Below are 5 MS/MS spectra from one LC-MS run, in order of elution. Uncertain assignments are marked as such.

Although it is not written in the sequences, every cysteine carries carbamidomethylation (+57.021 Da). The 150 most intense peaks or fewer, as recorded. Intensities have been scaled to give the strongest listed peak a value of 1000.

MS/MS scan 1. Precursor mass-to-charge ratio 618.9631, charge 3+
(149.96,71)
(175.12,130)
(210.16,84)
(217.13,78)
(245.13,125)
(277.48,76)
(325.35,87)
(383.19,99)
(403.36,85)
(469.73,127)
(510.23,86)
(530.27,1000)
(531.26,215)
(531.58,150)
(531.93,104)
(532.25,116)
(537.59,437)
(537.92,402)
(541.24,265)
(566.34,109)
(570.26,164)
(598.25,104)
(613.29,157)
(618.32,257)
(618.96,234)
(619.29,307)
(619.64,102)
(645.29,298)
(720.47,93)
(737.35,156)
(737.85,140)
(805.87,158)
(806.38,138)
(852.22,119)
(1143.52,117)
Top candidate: FPHSDKPSNSIDPSGNR (prob. 90%)
Formula: C78H119N25O28
Monoisotopic mass: 1853.8656 Da
Explained intensity: 61%
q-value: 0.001
Peak annotations: [(175.12, "y1"), (217.13, "a2"), (245.13, "b2"), (530.27, "y5"), (537.59, "y15+++"), (537.92, "y15+++ iso1"), (613.29, "precursor-NH3+++"), (618.96, "precursor+++"), (619.29, "precursor+++ iso1"), (645.29, "y6"), (737.35, "y14++"), (737.85, "y14++ iso1"), (805.87, "y15++"), (806.38, "y15++ iso1"), (1143.52, "y11")]

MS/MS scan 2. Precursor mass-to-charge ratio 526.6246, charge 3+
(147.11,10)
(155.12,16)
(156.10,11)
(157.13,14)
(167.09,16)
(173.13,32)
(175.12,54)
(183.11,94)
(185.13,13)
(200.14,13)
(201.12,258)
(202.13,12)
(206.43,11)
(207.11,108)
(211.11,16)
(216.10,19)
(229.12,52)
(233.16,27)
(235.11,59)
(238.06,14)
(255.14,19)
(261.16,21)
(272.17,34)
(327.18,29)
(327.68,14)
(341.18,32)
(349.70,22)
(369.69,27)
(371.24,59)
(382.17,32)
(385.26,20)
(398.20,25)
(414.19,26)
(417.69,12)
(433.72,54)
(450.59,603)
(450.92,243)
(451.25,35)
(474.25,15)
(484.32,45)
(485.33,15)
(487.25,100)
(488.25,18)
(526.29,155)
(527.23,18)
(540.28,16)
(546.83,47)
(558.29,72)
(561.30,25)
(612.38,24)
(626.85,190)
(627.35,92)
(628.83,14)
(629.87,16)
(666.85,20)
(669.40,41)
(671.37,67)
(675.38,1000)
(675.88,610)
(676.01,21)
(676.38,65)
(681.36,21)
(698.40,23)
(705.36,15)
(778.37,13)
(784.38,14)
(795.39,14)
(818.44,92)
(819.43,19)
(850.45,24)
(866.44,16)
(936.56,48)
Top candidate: EVPCRPGLGGAIVPR (prob. 99%)
Formula: C68H116N22O19S
Monoisotopic mass: 1576.8508 Da
Explained intensity: 71%
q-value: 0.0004
Peak annotations: [(157.13, "int(AI-CO)"), (175.12, "y1"), (185.13, "int(AI)"), (201.12, "a2"), (202.13, "a2 iso1"), (211.11, "b2-H2O"), (229.12, "b2"), (255.14, "y2-NH3"), (272.17, "y2"), (371.24, "y3"), (414.19, "int(PCR)"), (450.59, "y13+++"), (450.92, "y13+++ iso1"), (451.25, "y13+++ iso2"), (484.32, "y4"), (485.33, "y4 iso1"), (546.83, "y11++"), (612.38, "y6"), (626.85, "y12++"), (627.35, "y12++ iso1"), (666.85, "y13-NH3++"), (669.40, "y7"), (675.38, "y13++"), (675.88, "y13++ iso1"), (676.38, "y13++ iso2"), (778.37, "b7-H2O"), (936.56, "y10")]

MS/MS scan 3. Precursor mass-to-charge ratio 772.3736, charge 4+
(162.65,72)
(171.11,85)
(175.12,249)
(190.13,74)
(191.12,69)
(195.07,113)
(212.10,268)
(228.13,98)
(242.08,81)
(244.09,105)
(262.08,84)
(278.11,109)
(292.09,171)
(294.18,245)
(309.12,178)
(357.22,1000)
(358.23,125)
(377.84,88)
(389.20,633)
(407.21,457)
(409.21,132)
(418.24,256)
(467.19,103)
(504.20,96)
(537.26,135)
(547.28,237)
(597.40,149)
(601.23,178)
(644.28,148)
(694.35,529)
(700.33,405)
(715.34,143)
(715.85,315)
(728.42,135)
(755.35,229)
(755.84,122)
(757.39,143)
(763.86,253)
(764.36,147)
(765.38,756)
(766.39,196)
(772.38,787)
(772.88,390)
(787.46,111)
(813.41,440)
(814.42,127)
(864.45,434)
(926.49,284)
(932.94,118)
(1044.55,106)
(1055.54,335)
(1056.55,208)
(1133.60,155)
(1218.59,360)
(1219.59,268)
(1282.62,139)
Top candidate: none found

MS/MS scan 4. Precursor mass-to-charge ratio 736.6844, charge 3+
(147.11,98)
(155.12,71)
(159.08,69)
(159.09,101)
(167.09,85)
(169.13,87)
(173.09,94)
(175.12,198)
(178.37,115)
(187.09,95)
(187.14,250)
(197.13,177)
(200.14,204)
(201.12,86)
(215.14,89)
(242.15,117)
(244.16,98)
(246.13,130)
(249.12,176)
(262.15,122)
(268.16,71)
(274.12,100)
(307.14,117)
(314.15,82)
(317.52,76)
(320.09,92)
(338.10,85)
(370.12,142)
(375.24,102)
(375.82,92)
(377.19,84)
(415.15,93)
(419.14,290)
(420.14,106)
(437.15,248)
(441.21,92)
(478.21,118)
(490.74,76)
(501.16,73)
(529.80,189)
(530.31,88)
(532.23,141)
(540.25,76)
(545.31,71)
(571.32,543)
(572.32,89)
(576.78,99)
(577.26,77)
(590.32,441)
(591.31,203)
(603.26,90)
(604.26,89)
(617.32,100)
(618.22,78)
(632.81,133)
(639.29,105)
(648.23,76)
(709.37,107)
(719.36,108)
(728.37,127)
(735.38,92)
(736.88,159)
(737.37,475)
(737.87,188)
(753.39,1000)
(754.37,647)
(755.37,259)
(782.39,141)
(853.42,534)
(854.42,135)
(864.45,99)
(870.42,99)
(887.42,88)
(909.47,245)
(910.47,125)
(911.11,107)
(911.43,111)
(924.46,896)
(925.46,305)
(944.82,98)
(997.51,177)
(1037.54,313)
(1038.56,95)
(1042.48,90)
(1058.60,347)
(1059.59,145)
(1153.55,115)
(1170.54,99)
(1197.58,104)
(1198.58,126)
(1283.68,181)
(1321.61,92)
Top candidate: unassigned

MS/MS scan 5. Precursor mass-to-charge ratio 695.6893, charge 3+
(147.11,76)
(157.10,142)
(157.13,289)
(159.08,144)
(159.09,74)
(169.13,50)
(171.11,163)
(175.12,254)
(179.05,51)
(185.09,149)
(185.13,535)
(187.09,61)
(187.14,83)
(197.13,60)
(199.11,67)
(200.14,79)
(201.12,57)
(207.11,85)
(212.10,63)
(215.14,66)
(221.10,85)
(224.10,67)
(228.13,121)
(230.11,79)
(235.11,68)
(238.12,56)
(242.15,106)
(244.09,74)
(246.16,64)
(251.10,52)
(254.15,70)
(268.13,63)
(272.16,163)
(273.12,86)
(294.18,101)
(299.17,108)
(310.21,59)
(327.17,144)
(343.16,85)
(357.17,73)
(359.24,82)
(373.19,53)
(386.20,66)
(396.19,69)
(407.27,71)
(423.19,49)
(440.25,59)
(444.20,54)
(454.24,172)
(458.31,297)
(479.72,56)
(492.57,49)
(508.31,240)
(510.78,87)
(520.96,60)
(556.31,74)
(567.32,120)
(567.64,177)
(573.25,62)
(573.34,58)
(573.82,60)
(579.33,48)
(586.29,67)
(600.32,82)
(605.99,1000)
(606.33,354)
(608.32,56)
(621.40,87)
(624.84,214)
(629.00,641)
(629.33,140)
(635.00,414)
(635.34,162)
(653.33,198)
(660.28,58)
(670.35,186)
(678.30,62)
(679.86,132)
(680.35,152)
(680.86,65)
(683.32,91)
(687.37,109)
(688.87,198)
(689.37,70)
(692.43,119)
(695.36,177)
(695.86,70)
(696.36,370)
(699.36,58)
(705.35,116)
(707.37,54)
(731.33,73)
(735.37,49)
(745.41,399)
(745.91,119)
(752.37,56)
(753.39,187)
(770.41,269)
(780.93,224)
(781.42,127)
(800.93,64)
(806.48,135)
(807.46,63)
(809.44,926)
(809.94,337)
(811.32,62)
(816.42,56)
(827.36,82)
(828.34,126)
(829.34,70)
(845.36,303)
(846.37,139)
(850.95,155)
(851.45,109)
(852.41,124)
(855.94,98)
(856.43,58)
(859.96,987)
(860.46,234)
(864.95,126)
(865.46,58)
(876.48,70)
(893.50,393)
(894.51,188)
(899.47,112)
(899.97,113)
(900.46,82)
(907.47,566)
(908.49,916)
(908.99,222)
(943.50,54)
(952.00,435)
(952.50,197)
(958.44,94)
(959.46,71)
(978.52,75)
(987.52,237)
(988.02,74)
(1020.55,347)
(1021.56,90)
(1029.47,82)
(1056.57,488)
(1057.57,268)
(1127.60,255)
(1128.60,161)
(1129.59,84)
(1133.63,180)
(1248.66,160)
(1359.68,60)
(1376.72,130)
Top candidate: LNDTESANIAYSNAITLFK (prob. 99%)
Formula: C92H145N23O32
Monoisotopic mass: 2084.0426 Da
Explained intensity: 17%
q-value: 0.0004
Peak annotations: [(147.11, "y1"), (200.14, "a2"), (228.13, "b2"), (294.18, "y2"), (343.16, "b3"), (407.27, "y3"), (444.20, "b4"), (508.31, "y4"), (573.25, "b5"), (621.40, "y5"), (660.28, "b6"), (692.43, "y6"), (731.33, "b7"), (806.48, "y7"), (828.34, "b8-NH3"), (829.34, "b8-NH3 iso1"), (845.36, "b8"), (846.37, "b8 iso1"), (876.48, "y8-NH3"), (893.50, "y8"), (894.51, "y8 iso1"), (958.44, "b9"), (1029.47, "b10"), (1056.57, "y9"), (1057.57, "y9 iso1"), (1127.60, "y10"), (1128.60, "y10 iso1")]

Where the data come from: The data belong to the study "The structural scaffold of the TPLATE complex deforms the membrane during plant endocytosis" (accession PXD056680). Sample species: Arabidopsis thaliana. Purified TPLATE complex crosslinked with DSSO in solution, reduced, alkylated, Trypsin/LysC digested; nanoLC on 50 cm μPAC C18 column, Orbitrap Fusion Lumos data-dependent acquisition with stepped HCD. Cleaved with trypsin.